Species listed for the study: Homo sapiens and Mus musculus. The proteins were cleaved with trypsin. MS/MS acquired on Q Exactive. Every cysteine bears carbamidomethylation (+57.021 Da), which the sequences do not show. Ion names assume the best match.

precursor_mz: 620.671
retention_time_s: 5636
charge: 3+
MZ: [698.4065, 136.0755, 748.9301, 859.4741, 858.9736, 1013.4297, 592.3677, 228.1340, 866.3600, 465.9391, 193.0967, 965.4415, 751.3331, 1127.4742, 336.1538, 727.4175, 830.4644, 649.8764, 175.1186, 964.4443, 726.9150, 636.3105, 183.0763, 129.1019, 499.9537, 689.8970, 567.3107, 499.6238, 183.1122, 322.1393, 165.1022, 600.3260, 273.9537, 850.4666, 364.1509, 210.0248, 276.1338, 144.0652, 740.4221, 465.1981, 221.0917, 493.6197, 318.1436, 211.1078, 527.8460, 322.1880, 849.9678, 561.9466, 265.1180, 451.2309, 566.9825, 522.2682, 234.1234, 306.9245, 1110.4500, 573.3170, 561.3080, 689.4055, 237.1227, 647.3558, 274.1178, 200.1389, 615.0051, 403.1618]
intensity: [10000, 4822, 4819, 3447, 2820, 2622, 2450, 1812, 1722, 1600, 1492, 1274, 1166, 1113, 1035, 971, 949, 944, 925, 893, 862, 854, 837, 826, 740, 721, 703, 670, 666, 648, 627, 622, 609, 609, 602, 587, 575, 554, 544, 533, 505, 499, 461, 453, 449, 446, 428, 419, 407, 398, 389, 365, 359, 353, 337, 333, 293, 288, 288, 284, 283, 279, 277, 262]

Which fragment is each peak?
136.0755 is Y immonium, 144.0652 is b1+, 175.1186 is y1+, 183.0763 is b2-H2O+, 193.0967 is internal GY-CO, 221.0917 is internal GY, 237.1227 is internal YT-CO, 265.1180 is internal YT, 322.1393 is internal GYT, 336.1538 is a3+, 364.1509 is b3+, 465.1981 is b4+, 499.6238 is y12+++, 499.9537 is y12+++ 13C, 527.8460 is y8++, 592.3677 is y9++, 649.8764 is y10++, 689.4055 is y11-H2O++, 689.8970 is y11-NH3++, 698.4065 is y11++, 740.4221 is y12-NH3++, 748.9301 is y12++, 830.4644 is y13++, 849.9678 is y14-H2O++, 850.4666 is y14-NH3++, 858.9736 is y14++, 859.4741 is y14++ 13C

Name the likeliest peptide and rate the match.
[+42.0106]-TGYTPDEKLRLQQLR (prob. 0.99)